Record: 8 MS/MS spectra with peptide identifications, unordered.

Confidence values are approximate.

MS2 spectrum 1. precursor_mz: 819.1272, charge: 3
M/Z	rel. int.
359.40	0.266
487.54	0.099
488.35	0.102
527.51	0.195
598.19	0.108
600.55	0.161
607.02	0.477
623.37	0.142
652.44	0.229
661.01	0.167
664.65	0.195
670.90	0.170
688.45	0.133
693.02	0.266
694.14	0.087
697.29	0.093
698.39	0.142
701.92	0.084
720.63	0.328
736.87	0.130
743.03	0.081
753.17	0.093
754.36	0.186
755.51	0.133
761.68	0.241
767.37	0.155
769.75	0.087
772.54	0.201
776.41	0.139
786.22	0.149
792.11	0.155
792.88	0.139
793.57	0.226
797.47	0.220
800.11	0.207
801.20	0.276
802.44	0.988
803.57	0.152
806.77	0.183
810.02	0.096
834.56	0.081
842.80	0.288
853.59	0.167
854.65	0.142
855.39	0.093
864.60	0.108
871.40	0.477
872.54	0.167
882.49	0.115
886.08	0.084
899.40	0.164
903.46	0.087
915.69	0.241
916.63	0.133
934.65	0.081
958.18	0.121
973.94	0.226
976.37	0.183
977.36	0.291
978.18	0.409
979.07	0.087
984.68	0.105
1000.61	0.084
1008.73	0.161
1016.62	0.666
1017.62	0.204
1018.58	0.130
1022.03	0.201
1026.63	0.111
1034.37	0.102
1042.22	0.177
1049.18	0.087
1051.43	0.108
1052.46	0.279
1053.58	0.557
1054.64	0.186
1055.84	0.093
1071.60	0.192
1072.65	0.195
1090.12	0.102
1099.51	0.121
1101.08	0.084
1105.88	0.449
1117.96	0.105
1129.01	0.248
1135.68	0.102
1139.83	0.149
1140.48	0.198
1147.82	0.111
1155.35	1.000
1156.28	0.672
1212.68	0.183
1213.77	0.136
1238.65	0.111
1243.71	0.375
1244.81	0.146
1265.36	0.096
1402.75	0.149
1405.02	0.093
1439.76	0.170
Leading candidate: AGATLSGTIVTVGDPVTIDSIQIVK, 99%
Modified residues: none; Precursor error: +0.7 ppm; Measured neutral mass: 2454.360 Da
Labelled peaks: y3 at 359.40, y4 at 487.54, y5 at 600.55, y11++ at 607.02, y12++ at 664.65, b15++ at 670.90, y13++ at 693.02, b16++ at 720.63, b9 at 772.54, y7 at 802.44, y7 13C at 803.57, y16++ at 842.80, b10 at 871.40, b10 13C at 872.54, y17++ at 899.40, y8 at 915.69, y8 13C at 916.63, y19++ at 978.18, y9 at 1016.62, y9 13C at 1017.62, b22++ at 1049.18, b12 at 1071.60, b23++ at 1105.88, b24++ at 1155.35, y11 at 1212.68, y11 13C at 1213.77, b14 at 1243.71, b14 13C at 1244.81, b16 at 1439.76

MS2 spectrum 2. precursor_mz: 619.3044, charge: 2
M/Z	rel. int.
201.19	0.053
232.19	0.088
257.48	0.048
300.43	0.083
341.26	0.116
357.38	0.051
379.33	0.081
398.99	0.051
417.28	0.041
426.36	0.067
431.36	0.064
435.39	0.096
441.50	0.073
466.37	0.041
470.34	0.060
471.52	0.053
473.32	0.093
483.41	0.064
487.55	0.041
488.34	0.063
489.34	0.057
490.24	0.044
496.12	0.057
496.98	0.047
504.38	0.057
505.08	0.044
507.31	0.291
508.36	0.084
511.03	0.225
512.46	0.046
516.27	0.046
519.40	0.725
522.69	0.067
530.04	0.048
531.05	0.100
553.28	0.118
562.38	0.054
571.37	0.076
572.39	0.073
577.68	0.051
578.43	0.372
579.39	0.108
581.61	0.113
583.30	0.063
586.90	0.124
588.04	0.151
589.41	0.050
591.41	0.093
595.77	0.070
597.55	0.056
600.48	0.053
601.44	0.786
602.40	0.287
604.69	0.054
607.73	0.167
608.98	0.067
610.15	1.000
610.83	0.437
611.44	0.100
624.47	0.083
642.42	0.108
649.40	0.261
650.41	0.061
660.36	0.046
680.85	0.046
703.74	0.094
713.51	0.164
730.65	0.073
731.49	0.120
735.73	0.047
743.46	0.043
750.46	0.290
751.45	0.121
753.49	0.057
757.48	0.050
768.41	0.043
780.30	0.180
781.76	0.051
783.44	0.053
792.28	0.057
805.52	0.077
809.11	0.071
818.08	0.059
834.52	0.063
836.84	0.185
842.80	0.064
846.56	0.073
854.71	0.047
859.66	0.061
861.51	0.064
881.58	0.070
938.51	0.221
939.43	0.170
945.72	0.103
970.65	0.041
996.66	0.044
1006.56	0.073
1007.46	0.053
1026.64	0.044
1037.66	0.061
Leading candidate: SIVGMTAAQM[Oxidation]GR, 99%
Modified residues: oxidation on M10; Precursor error: -1.0 ppm; Measured neutral mass: 1236.594 Da
Labelled peaks: b2 at 201.19, y2 at 232.19, b4 at 357.38, y3 at 379.33, b5-H2O at 470.34, b5 at 488.34, y4 at 507.31, y4 13C at 508.36, y10++ at 519.40, b6-H2O at 571.37, y5 at 578.43, y5 13C at 579.39, b6 at 589.41, p-H2O++ at 610.15, b7-H2O at 642.42, y6 at 649.40, y6 13C at 650.41, b7 at 660.36, b8-H2O at 713.51, b8 at 731.49, y7 at 750.46, y7 13C at 751.45, b9 at 859.66, y9 at 938.51, y9 13C at 939.43, b10 at 1006.56, b10 13C at 1007.46, y10 at 1037.66

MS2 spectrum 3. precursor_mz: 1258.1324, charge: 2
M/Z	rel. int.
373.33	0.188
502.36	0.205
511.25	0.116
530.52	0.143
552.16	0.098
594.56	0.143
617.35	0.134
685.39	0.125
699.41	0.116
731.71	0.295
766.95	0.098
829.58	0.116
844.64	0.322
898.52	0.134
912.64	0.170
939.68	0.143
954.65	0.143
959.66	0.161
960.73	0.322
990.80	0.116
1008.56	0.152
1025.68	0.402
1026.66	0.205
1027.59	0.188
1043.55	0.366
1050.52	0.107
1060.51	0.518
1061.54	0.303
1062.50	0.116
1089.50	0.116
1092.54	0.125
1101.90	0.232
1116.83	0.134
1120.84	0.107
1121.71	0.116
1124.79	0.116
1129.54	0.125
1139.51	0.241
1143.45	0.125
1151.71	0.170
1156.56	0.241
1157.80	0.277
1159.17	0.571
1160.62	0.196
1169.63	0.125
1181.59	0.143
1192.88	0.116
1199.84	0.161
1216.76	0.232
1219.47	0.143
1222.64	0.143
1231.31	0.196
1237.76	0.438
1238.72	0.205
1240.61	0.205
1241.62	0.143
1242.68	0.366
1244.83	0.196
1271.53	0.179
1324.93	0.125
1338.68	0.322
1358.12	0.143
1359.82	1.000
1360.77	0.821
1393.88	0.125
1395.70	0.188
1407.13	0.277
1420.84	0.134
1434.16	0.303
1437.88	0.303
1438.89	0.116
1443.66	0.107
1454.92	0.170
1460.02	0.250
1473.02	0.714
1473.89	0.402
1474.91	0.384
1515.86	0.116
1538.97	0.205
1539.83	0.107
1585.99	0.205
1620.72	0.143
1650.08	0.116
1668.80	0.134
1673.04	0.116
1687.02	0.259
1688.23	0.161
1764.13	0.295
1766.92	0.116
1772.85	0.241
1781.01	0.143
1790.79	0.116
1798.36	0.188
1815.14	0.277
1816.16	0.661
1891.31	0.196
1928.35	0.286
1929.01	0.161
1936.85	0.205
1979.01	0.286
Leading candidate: TGEDNAIQTLIVTVTDLNDETPR, 99%
Modified residues: none; Precursor error: +2.1 ppm; Measured neutral mass: 2514.250 Da
Labelled peaks: y3 at 373.33, y4 at 502.36, y5 at 617.35, y6 at 731.71, b8 at 829.58, y7 at 844.64, b9-H2O at 912.64, y8 at 959.66, b10-H2O at 1025.68, b10 at 1043.55, y9 at 1060.51, y9 13C at 1061.54, b11 at 1156.56, b12-H2O at 1237.76, b12-H2O 13C at 1238.72, y12 at 1359.82, y12 13C at 1360.77, b14-H2O at 1437.88, y13-H2O at 1454.92, y13 at 1473.02, y13 13C at 1473.89, b15-H2O at 1538.97, b15-H2O 13C at 1539.83, y14 at 1585.99, y15 at 1687.02, y16 at 1815.14, y17 at 1928.35

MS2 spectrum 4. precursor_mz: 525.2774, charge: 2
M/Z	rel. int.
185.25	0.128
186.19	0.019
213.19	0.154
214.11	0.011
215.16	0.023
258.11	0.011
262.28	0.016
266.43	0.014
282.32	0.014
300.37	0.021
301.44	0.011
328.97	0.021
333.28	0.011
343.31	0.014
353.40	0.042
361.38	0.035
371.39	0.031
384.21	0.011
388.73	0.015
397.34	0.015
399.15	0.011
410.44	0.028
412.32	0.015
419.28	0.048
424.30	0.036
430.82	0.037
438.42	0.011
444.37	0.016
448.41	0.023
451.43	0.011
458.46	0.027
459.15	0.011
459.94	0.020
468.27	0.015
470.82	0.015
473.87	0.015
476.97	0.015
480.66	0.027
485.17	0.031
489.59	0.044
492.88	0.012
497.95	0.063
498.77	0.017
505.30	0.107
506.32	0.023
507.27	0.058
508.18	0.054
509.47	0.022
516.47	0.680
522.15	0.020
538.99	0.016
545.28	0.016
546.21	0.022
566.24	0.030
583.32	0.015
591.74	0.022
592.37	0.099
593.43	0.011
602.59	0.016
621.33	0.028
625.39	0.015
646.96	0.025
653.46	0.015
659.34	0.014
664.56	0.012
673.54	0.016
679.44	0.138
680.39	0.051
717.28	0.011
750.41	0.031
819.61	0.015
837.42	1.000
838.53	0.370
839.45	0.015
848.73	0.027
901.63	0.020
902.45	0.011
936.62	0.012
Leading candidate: LVSASSGSVDK, 99%
Modified residues: none; Precursor error: +0.2 ppm; Measured neutral mass: 1048.540 Da
Labelled peaks: a2 at 185.25, b2 at 213.19, b3 at 300.37, b4-H2O at 353.40, y3 at 361.38, b4 at 371.39, y9++ at 419.28, y4 at 448.41, b5 at 458.46, y5 at 505.30, y5 13C at 506.32, p-H2O++ at 516.47, y6 at 592.37, y6 13C at 593.43, y7 at 679.44, y7 13C at 680.39, y8 at 750.41, y9 at 837.42, y9 13C at 838.53

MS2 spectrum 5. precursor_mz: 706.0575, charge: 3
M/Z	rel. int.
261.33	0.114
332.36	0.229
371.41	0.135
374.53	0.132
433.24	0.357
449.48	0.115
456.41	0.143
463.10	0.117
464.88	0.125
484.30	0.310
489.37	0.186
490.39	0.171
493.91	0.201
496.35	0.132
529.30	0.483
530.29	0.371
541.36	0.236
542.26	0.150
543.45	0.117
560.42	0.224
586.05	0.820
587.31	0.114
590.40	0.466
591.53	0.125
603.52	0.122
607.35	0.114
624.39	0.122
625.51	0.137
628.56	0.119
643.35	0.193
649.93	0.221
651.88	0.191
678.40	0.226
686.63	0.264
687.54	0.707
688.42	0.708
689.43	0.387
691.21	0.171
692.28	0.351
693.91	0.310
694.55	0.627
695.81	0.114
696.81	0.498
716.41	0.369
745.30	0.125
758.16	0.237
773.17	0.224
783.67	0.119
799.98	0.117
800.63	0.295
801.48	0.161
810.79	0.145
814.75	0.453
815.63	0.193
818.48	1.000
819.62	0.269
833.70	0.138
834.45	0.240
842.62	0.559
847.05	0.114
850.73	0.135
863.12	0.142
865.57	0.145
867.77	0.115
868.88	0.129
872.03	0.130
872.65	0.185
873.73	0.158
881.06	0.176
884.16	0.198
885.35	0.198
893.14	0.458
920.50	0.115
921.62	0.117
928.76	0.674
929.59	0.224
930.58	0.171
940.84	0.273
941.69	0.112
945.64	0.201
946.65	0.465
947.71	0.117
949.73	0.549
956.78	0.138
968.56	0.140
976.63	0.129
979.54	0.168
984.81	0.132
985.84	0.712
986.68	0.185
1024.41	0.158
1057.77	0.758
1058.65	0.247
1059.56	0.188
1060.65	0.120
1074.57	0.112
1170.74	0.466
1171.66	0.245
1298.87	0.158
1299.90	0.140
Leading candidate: FAITPLTEIAIQIDTDLNK, 99%
Modified residues: none; Precursor error: +2.0 ppm; Measured neutral mass: 2115.151 Da
Labelled peaks: y2 at 261.33, b3 at 332.36, b4 at 433.24, y4 at 489.37, b9++ at 493.91, b10++ at 529.30, b11++ at 586.05, y5 at 590.40, y5 13C at 591.53, b6-H2O at 625.51, b6 at 643.35, b12++ at 649.93, b15++ at 814.75, y7 at 818.48, y7 13C at 819.62, y15++ at 842.62, b16++ at 872.03, y16++ at 893.14, b17++ at 928.76, y8 at 946.65, y8 13C at 947.71, y17++ at 949.73, b18++ at 985.84, b10 at 1057.77, b10 13C at 1058.65, b11 at 1170.74, b11 13C at 1171.66, b12 at 1298.87, b12 13C at 1299.90

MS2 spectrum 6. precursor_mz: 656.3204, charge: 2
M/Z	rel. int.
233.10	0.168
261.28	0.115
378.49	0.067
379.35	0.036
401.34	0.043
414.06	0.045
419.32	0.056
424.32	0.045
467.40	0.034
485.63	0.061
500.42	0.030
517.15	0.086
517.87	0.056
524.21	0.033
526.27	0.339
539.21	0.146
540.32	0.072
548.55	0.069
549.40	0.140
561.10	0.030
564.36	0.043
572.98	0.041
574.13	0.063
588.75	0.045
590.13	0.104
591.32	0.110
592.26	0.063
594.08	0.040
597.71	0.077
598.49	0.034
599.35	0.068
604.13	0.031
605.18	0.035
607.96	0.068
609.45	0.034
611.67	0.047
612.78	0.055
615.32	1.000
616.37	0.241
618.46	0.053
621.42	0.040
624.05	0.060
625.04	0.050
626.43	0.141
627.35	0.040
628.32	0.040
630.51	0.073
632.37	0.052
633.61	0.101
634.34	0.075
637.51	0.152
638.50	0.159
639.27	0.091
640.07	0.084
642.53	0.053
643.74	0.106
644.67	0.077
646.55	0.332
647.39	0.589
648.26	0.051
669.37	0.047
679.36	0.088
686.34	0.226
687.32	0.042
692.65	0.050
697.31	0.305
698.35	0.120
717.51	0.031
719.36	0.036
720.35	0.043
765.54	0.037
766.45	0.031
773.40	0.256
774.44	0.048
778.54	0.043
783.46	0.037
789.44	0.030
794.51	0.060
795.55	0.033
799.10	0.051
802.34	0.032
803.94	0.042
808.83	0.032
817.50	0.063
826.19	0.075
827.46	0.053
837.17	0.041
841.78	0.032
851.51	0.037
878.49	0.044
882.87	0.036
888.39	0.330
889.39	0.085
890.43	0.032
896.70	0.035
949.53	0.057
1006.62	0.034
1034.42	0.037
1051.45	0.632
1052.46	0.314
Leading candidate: FIYDSAPNTGAR, 99%
Modified residues: none; Precursor error: +0.6 ppm; Measured neutral mass: 1310.626 Da
Labelled peaks: a2 at 233.10, b2 at 261.28, b3 at 424.32, y10++ at 526.27, b4 at 539.21, y6 at 615.32, y6 13C at 616.37, b5 at 626.43, b5 13C at 627.35, p-H2O++ at 647.39, b6-H2O at 679.36, y7 at 686.34, y7 13C at 687.32, b6 at 697.31, b6 13C at 698.35, y8 at 773.40, y8 13C at 774.44, y9 at 888.39, y9 13C at 889.39, y10-NH3 at 1034.42, y10 at 1051.45, y10 13C at 1052.46

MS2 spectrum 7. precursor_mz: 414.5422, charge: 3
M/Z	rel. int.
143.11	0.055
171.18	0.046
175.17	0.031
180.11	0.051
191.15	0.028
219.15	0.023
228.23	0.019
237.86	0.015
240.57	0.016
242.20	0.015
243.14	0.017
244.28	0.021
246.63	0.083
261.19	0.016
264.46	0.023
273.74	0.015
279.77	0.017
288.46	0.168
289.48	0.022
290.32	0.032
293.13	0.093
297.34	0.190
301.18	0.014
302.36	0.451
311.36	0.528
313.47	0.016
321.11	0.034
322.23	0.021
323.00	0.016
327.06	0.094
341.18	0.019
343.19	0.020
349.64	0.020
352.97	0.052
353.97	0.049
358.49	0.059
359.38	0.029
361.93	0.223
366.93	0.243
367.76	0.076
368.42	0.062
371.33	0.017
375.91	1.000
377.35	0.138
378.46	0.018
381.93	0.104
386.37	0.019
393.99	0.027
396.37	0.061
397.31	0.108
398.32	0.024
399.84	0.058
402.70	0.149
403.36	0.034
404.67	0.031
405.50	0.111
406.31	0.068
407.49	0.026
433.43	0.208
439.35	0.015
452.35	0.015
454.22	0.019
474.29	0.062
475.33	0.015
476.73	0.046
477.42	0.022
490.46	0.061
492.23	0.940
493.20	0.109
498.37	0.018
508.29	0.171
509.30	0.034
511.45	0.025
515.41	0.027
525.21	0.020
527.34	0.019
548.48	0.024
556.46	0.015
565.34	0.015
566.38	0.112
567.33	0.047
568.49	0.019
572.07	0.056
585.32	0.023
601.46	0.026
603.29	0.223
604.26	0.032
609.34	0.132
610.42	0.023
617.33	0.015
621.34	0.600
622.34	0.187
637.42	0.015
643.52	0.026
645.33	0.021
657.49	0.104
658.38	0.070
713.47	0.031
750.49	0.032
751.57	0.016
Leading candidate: GHLVTLEDSDR, 99%
Modified residues: none; Precursor error: -0.0 ppm; Measured neutral mass: 1240.605 Da
Labelled peaks: y1 at 175.17, y4++ at 246.63, b6-H2O++ or y5-H2O++ at 302.36, y5++ or b6++ at 311.36, b7-H2O++ at 366.93, b7++ at 375.91, y3 at 377.35, y3 13C at 378.46, b8++ at 433.43, y4 at 492.23, y4 13C at 493.20, b5 at 508.29, b5 13C at 509.30, b6-H2O or y5-H2O at 603.29, y5 or b6 at 621.34, b7 at 750.49, b7 13C at 751.57

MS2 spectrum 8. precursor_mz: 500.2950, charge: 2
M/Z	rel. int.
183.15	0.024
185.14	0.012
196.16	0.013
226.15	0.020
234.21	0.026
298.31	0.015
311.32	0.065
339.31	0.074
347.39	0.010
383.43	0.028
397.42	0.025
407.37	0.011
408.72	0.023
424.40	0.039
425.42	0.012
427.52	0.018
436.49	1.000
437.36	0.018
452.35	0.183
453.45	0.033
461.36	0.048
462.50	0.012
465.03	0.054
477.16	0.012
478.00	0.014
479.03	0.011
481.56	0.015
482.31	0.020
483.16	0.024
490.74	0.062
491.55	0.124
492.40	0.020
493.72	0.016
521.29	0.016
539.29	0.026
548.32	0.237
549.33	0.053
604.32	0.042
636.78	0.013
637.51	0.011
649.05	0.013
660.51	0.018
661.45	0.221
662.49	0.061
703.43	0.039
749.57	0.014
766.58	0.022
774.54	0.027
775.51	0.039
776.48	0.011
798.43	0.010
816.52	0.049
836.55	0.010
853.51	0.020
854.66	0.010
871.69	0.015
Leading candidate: AGPILSNLSK, 99%
Modified residues: none; Precursor error: -0.6 ppm; Measured neutral mass: 998.575 Da
Labelled peaks: y2 at 234.21, a4 at 311.32, b4 at 339.31, a5 at 424.40, y8++ at 436.49, b5 at 452.35, b5 13C at 453.45, y4 at 461.36, y4 13C at 462.50, y9++ at 465.03, p-H2O++ at 491.55, b6 at 539.29, y5 at 548.32, y5 13C at 549.33, y6 at 661.45, y6 13C at 662.49, b8 at 766.58, y7 at 774.54, b9 at 853.51, b9 13C at 854.66

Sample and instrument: Organisms in this study: Bathymodiolus thermophilus and Bathymodiolus azoricus. Digest: trypsin. The fragment scans are low resolution (about ±0.5 m/z).